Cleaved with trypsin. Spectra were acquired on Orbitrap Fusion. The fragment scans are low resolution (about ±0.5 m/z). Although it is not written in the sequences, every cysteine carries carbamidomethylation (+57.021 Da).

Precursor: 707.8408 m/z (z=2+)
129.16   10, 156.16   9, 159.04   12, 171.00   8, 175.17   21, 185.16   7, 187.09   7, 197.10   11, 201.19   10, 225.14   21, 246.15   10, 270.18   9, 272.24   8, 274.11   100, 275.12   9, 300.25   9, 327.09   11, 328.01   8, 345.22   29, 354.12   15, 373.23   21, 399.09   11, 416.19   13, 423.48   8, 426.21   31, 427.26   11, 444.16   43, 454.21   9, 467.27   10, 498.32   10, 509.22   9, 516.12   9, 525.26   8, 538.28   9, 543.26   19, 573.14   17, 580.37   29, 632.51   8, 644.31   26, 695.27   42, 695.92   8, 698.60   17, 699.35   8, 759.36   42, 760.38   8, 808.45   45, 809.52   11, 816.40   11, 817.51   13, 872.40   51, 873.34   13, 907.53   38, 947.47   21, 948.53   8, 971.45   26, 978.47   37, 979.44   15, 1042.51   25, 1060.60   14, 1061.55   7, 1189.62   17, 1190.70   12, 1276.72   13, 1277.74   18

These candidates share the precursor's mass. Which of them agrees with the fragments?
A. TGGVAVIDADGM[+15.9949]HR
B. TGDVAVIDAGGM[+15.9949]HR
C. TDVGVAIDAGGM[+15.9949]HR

The answer is TGDVAVIDAGGM[+15.9949]HR, option B.

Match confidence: 0.99
Fragment assignments:
  274.11 b3
  872.40 y8
  444.16 b5
  759.36 y7
  426.21 b5-H2O
  345.22 a4
  971.45 y9
  644.31 y6
  1042.51 y10
  175.17 y1
  373.23 b4
  543.26 b6
  573.14 y5
  416.19 a5
  873.34 y8 13C
  159.04 b2
  427.26 b5-H2O 13C
  246.15 a3
  498.32 y4-H2O
  516.12 y4
  760.38 y7 13C
  525.26 b6-H2O